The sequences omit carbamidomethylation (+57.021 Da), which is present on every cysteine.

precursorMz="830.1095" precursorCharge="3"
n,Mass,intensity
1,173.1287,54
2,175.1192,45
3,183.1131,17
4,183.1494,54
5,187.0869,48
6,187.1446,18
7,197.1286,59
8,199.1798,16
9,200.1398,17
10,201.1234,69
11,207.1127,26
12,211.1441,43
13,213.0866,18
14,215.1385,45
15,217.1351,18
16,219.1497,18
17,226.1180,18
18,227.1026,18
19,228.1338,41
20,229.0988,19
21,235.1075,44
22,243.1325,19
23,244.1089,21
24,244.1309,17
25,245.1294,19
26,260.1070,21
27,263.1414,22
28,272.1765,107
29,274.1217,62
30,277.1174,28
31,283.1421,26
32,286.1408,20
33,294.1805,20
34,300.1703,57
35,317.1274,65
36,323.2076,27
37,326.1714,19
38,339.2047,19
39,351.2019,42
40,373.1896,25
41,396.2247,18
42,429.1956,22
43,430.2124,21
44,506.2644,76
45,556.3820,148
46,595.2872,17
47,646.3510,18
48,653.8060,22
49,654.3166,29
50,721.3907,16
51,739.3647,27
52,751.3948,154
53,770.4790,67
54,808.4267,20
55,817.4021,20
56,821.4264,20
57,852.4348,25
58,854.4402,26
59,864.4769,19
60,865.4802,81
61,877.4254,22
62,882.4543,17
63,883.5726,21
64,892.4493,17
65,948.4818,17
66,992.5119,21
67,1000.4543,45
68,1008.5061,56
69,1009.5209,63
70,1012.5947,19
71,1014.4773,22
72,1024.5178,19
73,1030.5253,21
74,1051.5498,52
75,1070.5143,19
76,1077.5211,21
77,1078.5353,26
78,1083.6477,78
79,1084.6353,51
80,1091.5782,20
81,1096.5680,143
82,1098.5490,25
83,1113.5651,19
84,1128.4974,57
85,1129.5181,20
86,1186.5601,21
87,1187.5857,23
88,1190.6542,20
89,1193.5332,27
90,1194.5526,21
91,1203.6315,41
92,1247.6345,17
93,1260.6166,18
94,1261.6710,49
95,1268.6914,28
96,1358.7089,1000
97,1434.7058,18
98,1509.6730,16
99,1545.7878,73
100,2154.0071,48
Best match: [+43.0058]-LCLYDGKEGNLVAEIVDPALKK [tentative, 40%]
Observed mass: 2487.307 Da
Fragment matches:
* 556.3820 = y5
* 770.4790 = y7
* 883.5726 = y8
* 1012.5947 = y9
* 1083.6477 = y10
* 317.1274 = b2
* 430.2124 = b3
* 1193.5332 = b10
* 653.8060 = b11(2+)
* 1098.5490 = b20-H2O(2+)

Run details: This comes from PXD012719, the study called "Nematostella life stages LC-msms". Sample species: Nematostella vectensis. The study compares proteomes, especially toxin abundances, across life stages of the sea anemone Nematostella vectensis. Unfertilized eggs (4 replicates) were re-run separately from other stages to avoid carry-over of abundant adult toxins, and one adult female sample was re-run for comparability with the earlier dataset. The protease here was trypsin. Acquired on Q Exactive. Peaks come from MaxQuant's processed lists, in which most multiply charged fragments are given as 1+.